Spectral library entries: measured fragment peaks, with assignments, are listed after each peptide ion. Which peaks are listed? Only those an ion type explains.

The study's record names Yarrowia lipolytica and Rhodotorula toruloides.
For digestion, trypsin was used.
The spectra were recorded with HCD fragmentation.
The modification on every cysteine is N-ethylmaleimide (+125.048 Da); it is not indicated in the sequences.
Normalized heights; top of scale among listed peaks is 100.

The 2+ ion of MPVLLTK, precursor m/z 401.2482
129.102 9 y1-H2O
130.086 6 y1-NH3
147.112 10 y1
169.133 19 PV-CO internal
185.164 2 VL-CO internal
197.128 20 PV internal
199.180 2 LL-CO internal
201.105 7 a2
213.159 4 VL internal
215.139 2 LT internal
227.174 3 LL internal
229.100 3 b2
230.149 4 y2-H2O
248.160 19 y2
310.212 30 PVL internal
326.244 2 VLL internal
328.169 5 b3
328.223 3 LLT internal
335.728 84 y6^2+
343.233 2 y3-H2O
361.244 18 y3
423.296 14 PVLL internal
441.250 1 b4
456.318 3 y4-H2O
474.328 33 y4
524.344 7 PVLLT internal
555.382 1 y5-H2O
573.396 34 y5
652.438 6 y6-H2O
670.448 100 y6
Assignment confidence: 99%